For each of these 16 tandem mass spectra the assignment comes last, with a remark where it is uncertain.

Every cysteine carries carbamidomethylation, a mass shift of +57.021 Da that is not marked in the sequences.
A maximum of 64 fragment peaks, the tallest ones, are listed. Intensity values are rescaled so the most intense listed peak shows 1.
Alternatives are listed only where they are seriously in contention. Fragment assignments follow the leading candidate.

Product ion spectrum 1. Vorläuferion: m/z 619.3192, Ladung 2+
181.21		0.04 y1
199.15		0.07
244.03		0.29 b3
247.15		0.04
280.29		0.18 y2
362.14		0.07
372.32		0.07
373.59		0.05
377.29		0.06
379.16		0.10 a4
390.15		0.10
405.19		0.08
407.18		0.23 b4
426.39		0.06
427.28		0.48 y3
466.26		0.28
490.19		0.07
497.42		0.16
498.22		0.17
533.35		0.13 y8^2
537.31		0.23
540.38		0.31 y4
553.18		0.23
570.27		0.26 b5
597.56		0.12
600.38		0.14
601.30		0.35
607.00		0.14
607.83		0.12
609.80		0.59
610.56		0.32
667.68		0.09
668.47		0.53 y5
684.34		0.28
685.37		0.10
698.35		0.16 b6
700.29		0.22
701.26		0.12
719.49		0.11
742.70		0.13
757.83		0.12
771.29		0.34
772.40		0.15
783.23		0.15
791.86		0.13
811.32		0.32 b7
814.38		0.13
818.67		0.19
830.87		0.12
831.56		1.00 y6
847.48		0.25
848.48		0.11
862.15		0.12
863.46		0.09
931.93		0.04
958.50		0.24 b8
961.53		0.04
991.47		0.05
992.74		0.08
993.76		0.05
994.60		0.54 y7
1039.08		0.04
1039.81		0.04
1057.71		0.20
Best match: DGAYYQLFVR(+6)
Reliability: 0.99

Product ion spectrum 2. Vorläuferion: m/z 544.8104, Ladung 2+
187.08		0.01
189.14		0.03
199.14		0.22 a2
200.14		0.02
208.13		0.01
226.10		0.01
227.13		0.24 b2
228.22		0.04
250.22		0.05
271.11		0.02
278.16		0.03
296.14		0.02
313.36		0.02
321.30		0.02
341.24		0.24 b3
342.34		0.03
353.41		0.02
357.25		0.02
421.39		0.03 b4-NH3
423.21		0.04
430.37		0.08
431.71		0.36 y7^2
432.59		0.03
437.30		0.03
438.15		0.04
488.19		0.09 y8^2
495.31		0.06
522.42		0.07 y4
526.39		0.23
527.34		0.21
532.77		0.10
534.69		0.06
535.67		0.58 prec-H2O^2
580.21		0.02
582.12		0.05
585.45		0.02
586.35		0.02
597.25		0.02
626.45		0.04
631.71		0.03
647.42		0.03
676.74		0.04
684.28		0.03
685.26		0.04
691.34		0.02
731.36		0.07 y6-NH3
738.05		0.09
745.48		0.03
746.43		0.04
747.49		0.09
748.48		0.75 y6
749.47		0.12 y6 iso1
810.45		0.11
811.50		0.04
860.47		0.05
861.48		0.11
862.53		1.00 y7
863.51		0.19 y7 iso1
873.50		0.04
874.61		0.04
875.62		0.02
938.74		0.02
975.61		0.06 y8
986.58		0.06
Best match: ILNPEEIEK(+4)
Reliability: 0.99

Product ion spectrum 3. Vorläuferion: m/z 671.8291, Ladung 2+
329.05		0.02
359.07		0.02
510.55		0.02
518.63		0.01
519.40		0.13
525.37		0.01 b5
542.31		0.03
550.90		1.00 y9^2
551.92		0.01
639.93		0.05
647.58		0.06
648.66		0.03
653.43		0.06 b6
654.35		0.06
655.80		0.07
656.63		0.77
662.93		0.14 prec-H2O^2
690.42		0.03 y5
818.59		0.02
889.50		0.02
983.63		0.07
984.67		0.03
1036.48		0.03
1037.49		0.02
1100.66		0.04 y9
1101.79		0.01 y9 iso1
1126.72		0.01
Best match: LEPNAQAQM(ox)YR(+6)
Reliability: 0.70
Runners-up: none of these - 0.30

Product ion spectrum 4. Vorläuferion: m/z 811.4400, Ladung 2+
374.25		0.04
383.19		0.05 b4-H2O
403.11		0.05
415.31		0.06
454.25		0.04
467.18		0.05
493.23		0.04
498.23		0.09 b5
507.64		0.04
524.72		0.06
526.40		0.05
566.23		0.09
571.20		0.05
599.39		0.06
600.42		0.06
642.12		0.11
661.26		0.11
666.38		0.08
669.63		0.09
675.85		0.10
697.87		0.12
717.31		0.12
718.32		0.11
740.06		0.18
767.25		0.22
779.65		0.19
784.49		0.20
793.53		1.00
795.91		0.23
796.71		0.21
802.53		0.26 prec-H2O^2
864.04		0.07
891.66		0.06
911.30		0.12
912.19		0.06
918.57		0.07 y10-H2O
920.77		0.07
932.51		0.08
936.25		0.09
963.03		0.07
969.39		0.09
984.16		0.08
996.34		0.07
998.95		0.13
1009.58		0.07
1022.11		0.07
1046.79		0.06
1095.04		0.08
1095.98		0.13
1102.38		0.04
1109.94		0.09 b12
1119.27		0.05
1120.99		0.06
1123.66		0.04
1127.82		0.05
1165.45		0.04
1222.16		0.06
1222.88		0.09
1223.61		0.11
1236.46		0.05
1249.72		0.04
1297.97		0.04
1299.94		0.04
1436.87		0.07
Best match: IGTEPSTAPAPSPPAPK(+4)
Reliability: 0.45
Runners-up: none of these - 0.55

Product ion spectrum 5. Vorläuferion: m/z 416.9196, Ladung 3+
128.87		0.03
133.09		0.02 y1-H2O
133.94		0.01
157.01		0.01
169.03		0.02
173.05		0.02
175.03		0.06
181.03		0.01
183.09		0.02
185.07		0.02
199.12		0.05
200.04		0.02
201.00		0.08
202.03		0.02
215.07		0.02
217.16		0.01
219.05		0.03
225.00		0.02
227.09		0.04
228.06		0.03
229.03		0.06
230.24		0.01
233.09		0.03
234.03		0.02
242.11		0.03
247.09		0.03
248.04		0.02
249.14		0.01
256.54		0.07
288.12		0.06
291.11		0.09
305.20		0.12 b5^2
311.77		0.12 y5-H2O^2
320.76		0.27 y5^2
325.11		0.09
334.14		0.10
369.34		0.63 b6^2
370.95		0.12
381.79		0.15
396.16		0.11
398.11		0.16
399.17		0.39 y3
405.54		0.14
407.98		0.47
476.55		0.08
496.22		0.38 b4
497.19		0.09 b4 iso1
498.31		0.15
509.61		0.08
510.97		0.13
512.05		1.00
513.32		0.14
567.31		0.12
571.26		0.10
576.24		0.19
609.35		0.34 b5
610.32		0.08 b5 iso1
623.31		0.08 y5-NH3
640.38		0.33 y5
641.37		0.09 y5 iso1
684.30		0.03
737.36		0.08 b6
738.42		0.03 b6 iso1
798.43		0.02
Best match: K(+4)YEAIQLTFK(+4)
Reliability: 0.98

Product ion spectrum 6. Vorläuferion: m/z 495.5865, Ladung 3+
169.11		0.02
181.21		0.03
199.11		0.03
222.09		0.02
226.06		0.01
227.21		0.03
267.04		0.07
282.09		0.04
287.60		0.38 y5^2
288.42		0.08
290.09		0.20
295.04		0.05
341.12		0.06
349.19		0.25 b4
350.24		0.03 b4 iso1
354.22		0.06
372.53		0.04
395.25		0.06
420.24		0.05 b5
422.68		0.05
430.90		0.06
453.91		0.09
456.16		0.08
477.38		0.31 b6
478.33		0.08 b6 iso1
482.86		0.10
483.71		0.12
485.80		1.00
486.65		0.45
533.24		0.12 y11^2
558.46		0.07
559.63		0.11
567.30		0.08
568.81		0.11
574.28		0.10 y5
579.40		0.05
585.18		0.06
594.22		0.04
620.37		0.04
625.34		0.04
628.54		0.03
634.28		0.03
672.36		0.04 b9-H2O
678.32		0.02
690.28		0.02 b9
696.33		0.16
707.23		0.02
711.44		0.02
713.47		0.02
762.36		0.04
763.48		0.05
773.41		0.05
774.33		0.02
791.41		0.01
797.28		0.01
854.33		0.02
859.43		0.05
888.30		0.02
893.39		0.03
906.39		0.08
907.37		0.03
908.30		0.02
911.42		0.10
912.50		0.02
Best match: AGYGAGVGGGYRGVSR as its M+1 isotope
Reliability: 0.95

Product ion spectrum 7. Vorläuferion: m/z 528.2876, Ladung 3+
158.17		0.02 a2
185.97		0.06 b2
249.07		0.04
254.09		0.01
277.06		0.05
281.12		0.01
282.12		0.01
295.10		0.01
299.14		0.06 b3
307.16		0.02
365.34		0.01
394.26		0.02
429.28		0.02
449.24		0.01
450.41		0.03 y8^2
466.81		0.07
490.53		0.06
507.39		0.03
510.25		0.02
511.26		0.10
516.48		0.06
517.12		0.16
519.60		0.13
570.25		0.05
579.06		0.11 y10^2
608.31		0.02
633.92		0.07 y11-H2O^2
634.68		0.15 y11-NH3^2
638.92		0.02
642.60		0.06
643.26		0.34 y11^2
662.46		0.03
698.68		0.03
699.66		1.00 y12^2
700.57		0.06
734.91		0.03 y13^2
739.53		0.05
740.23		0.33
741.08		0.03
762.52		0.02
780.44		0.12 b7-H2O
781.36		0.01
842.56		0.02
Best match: NALQQENHIIDGVK(+4)
Reliability: 0.90

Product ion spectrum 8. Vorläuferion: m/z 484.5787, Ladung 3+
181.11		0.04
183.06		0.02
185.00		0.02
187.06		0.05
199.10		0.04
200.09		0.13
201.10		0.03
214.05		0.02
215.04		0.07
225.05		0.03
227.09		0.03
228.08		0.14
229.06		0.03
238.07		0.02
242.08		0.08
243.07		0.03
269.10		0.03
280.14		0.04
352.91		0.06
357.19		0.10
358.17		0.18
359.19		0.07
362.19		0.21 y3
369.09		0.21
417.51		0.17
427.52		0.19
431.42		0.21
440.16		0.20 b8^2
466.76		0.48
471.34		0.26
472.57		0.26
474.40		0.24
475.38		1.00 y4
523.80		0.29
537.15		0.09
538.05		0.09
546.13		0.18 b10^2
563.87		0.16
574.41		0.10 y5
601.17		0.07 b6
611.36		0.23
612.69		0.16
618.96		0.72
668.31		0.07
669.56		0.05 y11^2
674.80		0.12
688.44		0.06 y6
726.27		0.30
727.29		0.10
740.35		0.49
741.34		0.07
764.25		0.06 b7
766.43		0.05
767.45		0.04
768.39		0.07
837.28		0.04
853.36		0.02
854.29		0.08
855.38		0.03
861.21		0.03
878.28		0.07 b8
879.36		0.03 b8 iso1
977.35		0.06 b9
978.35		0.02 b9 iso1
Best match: GGAHDYYNVLPNK(+4)
Reliability: 0.99

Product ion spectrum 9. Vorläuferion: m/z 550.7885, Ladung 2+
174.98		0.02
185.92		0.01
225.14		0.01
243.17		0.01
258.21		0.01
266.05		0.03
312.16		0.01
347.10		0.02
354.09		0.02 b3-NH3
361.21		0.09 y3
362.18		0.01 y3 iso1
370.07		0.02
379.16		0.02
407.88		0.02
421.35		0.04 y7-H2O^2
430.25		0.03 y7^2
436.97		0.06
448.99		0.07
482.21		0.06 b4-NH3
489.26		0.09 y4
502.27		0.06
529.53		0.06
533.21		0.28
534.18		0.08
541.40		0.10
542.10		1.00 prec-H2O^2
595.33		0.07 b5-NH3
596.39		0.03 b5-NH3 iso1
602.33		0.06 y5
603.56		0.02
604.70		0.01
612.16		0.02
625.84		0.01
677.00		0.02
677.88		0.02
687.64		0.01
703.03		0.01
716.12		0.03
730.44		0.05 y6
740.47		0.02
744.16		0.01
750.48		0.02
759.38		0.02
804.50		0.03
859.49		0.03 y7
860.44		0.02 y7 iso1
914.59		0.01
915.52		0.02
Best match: QLEQLQGER
Reliability: 0.90

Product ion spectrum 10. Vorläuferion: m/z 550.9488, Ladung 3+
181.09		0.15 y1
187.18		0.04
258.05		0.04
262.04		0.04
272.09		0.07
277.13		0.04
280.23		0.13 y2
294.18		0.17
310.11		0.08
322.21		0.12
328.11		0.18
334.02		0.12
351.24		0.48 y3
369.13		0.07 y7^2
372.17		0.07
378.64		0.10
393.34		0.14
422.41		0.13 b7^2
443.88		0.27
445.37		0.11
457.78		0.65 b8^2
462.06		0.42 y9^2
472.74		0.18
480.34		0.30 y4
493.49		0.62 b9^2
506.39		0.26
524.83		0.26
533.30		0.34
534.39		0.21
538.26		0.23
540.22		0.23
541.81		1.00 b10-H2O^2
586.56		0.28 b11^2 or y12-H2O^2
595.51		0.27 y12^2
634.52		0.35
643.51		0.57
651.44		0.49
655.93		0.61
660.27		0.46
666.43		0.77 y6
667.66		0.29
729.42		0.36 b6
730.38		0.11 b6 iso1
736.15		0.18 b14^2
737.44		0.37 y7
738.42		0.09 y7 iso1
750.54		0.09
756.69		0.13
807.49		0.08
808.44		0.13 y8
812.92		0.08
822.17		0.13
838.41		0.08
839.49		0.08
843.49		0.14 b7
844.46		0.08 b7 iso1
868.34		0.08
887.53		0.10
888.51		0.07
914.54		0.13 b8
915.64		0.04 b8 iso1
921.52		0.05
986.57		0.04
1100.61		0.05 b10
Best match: WFQPVANAADAEAVR(+6)
Reliability: 0.99

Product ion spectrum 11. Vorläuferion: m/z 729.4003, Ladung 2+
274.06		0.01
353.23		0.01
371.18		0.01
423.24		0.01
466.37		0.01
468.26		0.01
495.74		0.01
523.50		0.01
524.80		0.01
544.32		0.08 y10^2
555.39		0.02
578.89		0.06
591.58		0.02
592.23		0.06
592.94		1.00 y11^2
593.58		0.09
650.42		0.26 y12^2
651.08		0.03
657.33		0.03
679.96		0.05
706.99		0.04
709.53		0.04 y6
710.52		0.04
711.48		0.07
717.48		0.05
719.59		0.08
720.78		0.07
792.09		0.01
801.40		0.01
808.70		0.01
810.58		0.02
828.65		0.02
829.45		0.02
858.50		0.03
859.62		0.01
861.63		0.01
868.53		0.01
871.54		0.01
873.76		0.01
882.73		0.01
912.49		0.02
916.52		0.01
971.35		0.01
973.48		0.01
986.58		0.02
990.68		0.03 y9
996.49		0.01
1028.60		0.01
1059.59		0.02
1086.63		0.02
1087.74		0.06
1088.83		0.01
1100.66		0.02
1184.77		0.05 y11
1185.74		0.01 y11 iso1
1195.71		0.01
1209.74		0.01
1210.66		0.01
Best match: SADPPPAIWVATTK(+4)
Reliability: 0.99

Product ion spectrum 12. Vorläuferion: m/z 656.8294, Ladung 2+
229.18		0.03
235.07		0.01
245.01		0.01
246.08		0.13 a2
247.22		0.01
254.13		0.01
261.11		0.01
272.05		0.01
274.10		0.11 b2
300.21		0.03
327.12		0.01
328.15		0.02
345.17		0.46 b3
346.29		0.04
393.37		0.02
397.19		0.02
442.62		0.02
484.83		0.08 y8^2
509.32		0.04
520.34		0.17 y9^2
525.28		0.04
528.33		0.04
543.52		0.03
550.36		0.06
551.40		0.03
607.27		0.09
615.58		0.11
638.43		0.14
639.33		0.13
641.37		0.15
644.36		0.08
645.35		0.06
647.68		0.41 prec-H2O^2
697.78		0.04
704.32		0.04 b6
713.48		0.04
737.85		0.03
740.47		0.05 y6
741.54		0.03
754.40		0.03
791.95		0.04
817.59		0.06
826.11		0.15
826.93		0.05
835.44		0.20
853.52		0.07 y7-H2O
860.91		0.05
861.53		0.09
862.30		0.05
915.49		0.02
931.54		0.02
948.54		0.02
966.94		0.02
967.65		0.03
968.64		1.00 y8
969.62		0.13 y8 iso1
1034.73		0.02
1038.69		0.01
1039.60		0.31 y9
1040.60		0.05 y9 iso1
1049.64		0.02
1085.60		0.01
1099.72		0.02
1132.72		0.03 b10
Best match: CLAPMMSEVIR(+6)
Reliability: 0.99

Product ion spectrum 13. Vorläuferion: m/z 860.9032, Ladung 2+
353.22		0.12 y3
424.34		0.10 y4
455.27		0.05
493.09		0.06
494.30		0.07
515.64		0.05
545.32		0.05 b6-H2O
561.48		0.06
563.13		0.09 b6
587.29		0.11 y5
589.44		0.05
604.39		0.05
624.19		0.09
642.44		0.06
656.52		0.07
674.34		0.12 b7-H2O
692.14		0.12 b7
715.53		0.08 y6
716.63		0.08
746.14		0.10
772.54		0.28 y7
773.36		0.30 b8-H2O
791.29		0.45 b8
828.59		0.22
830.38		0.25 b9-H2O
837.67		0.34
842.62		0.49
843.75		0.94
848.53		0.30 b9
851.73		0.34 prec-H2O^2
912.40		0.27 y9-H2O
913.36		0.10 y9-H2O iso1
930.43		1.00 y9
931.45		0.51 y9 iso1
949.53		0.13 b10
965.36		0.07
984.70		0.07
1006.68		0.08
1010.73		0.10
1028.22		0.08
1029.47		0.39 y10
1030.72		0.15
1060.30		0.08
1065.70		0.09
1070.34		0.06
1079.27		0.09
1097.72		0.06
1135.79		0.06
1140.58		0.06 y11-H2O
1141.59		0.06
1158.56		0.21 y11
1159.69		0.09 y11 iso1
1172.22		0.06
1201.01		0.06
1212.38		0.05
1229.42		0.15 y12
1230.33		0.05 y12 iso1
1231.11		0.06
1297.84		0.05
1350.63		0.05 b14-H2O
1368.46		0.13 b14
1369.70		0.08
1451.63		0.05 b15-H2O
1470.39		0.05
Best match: DSMSAAEVGTGQYATTK(+4)
Reliability: 0.99

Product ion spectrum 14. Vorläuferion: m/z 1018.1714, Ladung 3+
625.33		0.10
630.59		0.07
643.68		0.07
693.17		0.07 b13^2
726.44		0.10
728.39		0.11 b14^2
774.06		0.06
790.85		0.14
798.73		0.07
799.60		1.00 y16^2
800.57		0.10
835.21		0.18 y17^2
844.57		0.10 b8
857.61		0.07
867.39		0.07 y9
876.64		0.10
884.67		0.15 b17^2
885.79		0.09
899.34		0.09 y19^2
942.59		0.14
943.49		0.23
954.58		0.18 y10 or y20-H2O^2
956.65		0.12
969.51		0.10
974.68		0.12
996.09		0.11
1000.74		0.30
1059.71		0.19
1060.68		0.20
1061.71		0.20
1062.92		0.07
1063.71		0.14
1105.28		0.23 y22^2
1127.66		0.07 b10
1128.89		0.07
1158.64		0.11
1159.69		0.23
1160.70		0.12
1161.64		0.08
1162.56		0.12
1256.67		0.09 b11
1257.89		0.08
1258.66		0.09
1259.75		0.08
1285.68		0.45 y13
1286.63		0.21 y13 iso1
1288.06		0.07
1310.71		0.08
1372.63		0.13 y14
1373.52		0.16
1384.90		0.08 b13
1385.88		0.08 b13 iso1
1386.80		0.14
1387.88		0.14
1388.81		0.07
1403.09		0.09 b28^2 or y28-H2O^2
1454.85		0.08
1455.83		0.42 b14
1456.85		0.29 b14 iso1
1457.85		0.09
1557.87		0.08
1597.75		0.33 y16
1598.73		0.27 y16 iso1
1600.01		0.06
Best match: K(+4)PSLVSDLPWEGAAPQSPSFSGSEDSGSPK(+4)
Reliability: 0.90

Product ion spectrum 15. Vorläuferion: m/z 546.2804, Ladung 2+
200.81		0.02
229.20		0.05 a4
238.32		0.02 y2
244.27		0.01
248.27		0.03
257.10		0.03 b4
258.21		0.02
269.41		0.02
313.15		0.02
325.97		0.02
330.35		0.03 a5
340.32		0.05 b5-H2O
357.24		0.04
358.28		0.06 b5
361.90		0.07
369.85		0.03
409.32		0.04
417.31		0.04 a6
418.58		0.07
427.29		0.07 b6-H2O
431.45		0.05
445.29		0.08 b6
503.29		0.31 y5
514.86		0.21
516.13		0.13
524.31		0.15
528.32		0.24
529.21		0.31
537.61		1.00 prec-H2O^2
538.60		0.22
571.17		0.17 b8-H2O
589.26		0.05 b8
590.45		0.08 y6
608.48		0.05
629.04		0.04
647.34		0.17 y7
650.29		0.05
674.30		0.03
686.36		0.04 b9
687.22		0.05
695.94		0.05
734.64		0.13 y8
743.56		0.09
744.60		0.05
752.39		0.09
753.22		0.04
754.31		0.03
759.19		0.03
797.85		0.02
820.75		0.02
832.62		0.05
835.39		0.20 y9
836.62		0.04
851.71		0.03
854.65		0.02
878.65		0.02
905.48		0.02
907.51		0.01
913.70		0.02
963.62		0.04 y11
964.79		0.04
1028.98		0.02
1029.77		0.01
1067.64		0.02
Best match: GAGATSGSPPAGR(+6)
Reliability: 0.99

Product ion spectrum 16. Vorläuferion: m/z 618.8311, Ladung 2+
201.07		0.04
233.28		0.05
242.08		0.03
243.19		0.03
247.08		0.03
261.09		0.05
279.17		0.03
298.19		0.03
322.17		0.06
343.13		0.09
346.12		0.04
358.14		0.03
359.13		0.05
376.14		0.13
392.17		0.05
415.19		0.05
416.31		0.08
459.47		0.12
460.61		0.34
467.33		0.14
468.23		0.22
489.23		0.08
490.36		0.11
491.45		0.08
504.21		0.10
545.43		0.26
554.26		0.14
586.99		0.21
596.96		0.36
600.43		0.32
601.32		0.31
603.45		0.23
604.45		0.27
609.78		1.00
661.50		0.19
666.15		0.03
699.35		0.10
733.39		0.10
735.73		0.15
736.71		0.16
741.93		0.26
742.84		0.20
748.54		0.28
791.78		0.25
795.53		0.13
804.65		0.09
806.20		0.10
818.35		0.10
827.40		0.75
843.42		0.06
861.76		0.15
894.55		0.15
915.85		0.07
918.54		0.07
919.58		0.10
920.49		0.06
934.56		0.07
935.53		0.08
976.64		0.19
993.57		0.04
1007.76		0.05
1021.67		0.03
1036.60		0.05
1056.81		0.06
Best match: not identified

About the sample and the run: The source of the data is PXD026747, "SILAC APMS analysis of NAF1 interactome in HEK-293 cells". Species of origin: Homo sapiens. Affinity purification of GFP-tagged H/ACA RNP proteins (NAF1, NHP2, GAR1) from inducible HEK293 cells with SILAC labelling against control cells without the tagged protein. The aim is to map the interactome and the assembly intermediates of box H/ACA RNPs. The protease here was trypsin. For these measurements the instrument was LTQ Orbitrap Elite. Fragment masses are of low resolution, good to about 0.5 m/z.